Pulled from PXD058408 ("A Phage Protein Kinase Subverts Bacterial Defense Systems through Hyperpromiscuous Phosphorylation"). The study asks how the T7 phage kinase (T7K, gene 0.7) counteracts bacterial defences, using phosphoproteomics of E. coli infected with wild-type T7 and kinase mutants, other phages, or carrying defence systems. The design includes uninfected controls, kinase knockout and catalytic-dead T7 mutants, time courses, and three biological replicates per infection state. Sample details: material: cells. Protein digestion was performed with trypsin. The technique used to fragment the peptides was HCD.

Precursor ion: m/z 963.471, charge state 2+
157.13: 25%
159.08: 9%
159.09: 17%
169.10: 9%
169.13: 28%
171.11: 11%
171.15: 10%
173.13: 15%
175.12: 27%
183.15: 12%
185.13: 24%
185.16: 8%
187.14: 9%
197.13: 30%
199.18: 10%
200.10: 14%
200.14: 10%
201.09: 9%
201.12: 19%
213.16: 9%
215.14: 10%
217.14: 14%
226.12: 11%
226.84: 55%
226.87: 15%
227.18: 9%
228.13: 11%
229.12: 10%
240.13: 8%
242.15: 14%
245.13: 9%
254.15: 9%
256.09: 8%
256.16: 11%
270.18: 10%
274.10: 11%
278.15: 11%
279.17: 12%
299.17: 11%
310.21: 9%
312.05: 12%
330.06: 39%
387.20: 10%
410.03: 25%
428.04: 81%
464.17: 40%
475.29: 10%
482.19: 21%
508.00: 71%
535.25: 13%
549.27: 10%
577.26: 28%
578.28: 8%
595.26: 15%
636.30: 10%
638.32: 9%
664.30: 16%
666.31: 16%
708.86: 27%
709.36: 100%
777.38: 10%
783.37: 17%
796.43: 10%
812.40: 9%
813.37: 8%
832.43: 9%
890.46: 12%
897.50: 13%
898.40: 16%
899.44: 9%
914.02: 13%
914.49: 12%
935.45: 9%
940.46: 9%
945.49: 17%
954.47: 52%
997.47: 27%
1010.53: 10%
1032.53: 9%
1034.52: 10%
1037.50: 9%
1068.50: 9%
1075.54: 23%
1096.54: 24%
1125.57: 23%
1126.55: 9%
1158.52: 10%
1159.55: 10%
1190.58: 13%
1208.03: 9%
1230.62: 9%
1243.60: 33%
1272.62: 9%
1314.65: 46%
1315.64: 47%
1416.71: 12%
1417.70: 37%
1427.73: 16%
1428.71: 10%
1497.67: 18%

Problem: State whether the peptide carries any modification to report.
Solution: Modifications to report: none.

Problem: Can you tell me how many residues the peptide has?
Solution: 18 amino acid residues.

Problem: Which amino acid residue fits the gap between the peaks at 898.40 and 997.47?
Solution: A difference of 99.07 is observed; it matches valine (V), residue mass 99.07.

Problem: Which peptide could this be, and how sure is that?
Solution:
#1 QPDGTIAFVVDFTGAEMK (prob. 0.99)

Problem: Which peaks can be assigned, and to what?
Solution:
* 954.47 = parent-H2O²⁺
* 1314.65 = y12
* 1243.60 = y11
* 997.47 = y9
* 1096.54 = y10
* 1125.57 = b11-H2O
* 482.19 = b5-NH3
* 783.37 = y7
* 666.31 = b7-NH3
* 898.40 = y8
* 1427.73 = y13
* 535.25 = y5
* 278.15 = y2
* 226.12 = b2
* 1010.53 = b10-H2O
* 636.30 = y6
* 1272.62 = b12-H2O
* 899.44 = y17²⁺
* 1126.55 = b11-NH3
* 812.40 = b8-H2O
* 813.37 = b8-NH3